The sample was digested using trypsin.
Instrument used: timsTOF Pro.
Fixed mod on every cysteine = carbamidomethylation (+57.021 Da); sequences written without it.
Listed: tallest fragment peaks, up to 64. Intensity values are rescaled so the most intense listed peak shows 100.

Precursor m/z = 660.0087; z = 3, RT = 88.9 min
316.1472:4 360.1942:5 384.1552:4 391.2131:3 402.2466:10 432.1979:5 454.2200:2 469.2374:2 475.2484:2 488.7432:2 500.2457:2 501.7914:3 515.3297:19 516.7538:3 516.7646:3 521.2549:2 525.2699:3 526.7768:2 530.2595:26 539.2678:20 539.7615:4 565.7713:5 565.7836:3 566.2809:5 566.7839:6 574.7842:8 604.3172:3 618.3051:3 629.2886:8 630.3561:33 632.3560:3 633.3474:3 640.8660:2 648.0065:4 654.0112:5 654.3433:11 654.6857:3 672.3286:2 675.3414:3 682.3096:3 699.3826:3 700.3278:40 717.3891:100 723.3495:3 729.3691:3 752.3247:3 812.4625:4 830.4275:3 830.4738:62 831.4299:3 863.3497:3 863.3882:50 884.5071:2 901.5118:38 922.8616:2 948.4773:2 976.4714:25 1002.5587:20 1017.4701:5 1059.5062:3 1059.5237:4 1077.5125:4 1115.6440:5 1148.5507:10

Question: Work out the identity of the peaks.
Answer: b3-NH3 at 384.1552, y3 at 402.2466, b7++ at 432.1979, b8++ at 488.7432, internal RDLD at 500.2457, y4 at 515.3297, b9-H2O++ at 530.2595, b9++ at 539.2678, b10-H2O++ at 565.7836, b10++ at 574.7842, b5 at 629.2886, y5 at 630.3561, prec-H2O+++ at 654.0112, prec-NH3+++ at 654.3433, a6 at 672.3286, b6-H2O at 682.3096, y6-H2O at 699.3826, b6 at 700.3278, y6 at 717.3891, b13-H2O++ at 723.3495, y7-H2O at 812.4625, y7 at 830.4738, b7 at 863.3882, y8 at 901.5118, a8 at 948.4773, b8 at 976.4714, y9 at 1002.5587, b9-H2O at 1059.5062, b9 at 1077.5125, y10 at 1115.6440, b10 at 1148.5507

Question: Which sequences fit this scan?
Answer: ERDLDAYLTALSDIVQR (90%)

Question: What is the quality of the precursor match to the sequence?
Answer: -6.3 ppm, based on a calculated m/z of 660.0128.

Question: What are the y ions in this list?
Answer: y3, y4, y5, y6, y7, y8, y9 and y10.

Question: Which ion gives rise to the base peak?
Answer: The peak at m/z 717.3891 belongs to y6, i.e. the last 6 residues (SDIVQR), charge 1+.

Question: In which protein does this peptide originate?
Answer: SCD domain-containing protein (XAT740_LOCUS48832, A0A816BKC9, Adineta ricciae), residues 631 to 647 (not unique: other genes encoding it, 7).